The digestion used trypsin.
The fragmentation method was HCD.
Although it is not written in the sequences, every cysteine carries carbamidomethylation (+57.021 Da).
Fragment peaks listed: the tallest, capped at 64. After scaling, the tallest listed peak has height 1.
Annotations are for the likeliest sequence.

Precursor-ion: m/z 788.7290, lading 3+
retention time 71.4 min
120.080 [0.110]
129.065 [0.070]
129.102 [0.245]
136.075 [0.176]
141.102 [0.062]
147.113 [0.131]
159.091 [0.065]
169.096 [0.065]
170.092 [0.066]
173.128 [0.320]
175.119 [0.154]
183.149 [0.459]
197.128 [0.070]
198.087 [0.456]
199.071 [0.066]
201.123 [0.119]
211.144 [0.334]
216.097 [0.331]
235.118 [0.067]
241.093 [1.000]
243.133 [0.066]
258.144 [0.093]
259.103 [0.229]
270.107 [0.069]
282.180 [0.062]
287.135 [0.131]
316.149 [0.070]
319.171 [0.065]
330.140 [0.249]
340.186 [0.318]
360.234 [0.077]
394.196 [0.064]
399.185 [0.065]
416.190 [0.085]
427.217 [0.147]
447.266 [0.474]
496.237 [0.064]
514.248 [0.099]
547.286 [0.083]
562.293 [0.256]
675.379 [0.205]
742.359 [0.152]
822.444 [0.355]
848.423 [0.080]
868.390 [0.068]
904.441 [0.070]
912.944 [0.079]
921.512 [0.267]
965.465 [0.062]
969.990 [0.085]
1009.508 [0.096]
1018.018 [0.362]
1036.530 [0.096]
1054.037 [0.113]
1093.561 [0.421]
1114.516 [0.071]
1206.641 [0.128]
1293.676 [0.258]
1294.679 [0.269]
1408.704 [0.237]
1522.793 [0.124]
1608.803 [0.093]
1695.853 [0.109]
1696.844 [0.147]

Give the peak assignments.
| m/z | ion |
|---|---|
| 147.113 | y1 |
| 360.234 | y3 |
| 447.266 | y4 |
| 562.293 | y5 |
| 675.379 | y6 |
| 822.444 | y7 |
| 921.512 | y8 |
| 1036.530 | y9 |
| 1093.561 | y10 |
| 547.286 | y10^2 |
| 1206.641 | y11 |
| 1293.676 | y12 |
| 1408.704 | y13 |
| 1608.803 | y15 |
| 1695.853 | y16 |
| 848.423 | y16^2 |
| 912.944 | y17^2 |
| 1018.018 | y19^2 |
| 259.103 | b2 |
| 330.140 | b3 |
| 129.102 | y1-H2O |
| 904.441 | y17-NH3^2 |
| 1009.508 | y19-NH3^2 |
| 241.093 | b2-H2O |
| 141.102 | internal AP-CO |
| 169.096 | internal AP |
| 173.128 | internal SL-CO |
| 183.149 | internal PL-CO |
| 201.123 | internal SL |
| 211.144 | internal PL |
| 243.133 | internal LE |
| 258.144 | internal SLG |
| 282.180 | internal APL |
| 316.149 | internal SLD |
| 340.186 | internal PLE |
| 416.190 | internal DSGR |
| 427.217 | internal PLES |
| 514.248 | internal PLESS |
| 120.080 | imm. F |
| 1294.679 | y12 M+1 |
| 1696.844 | y16 M+1 |

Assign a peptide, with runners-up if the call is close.
(carb)-SQAPLESSLDSLGDVFLDSGRK, probability 99%

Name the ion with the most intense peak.
m/z 241.093, ion b2-H2O, the first 2 residues (SQ), charge 1+ after loss of water.

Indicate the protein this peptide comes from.
Nuclear mitotic apparatus protein 1 (NUMA1, Q14980), residues 1782 to 1803.